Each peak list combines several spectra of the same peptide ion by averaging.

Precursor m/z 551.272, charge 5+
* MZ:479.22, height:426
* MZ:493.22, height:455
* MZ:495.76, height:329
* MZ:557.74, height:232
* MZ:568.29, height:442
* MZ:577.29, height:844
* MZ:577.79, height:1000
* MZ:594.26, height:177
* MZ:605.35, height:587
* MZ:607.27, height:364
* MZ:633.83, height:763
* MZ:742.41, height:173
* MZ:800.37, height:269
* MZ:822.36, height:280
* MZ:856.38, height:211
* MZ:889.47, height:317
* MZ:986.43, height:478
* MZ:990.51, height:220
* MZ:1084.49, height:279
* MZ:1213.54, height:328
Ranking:
1. VEDINHNYVEC(cam)LLYTFHHLAHK (confidence 90%)
PTMs: carbamidomethylation on C11; Monoisotopic mass: 2751.3228 Da; Explained intensity: 81%; Cleavages seen: 10 of 21; Residues whose order the peaks leave open: V1-N7, C11-L12, H18-K22
Matched peaks:
* MZ:479.22, height:426, ion:unknown
* MZ:493.22, height:455, ion:b8²⁺
* MZ:495.76, height:329, ion:y8²⁺
* MZ:557.74, height:232, ion:unknown
* MZ:568.29, height:442, ion:y9-H2O²⁺
* MZ:577.29, height:844, ion:y9²⁺
* MZ:577.79, height:1000, ion:y9²⁺+i
* MZ:594.26, height:177, ion:unknown
* MZ:605.35, height:587, ion:y5
* MZ:607.27, height:364, ion:b10²⁺
* MZ:633.83, height:763, ion:y10²⁺
* MZ:742.41, height:173, ion:y6
* MZ:800.37, height:269, ion:b13²⁺
* MZ:822.36, height:280, ion:b7
* MZ:856.38, height:211, ion:unknown
* MZ:889.47, height:317, ion:y7
* MZ:986.43, height:478, ion:unknown
* MZ:990.51, height:220, ion:y8
* MZ:1084.49, height:279, ion:b9
* MZ:1213.54, height:328, ion:b10

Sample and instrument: The biological source of the sample is Zea mays. Method used for fragmentation: CID.